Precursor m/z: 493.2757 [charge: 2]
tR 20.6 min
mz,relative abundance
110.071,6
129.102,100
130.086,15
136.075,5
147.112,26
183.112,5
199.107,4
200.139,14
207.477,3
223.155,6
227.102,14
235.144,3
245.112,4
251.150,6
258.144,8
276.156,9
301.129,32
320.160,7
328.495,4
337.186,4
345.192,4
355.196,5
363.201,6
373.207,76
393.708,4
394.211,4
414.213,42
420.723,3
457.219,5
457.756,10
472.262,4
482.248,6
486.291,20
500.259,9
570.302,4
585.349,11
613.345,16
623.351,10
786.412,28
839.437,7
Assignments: y1+ = 147.11, y2+ = 276.16, y3+ = 373.21, y4+ = 486.29, y5+ = 623.35, y6+ = 786.41, y6++ = 393.71, y7++ = 457.76, b2+ = 200.14, b3+ = 363.20, b4+ = 500.26, b5+ = 613.35, b7+ = 839.44, y1-H2O+ = 129.10, y1-NH3+ = 130.09, y2-H2O+ = 258.14, y3-H2O+ = 355.20, b2-NH3+ = 183.11, b3-H2O+ = 345.19, b4-H2O+ = 482.25, a4+ = 472.26, a5+ = 585.35, PE-CO internal = 199.11, HI-CO internal = 223.16, PE internal = 227.10, HI internal = 251.15, YH internal = 301.13, YHI internal = 414.21, imm(H) = 110.07, imm(Y) = 136.08
Candidate: AKYHIPEK (confidence 0.99)
Mods: none
Calculated mass: 984.5393 Da
Error: -2.5 ppm
Bond coverage: 7 of 7
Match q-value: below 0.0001
Organism: Flavobacterium johnsoniae
Order not shown by the fragments: none

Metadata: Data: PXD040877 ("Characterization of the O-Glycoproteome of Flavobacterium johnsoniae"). The analysed material came from Flavobacterium johnsoniae UW101. Digested with trypsin. Data were collected on Orbitrap Fusion Lumos.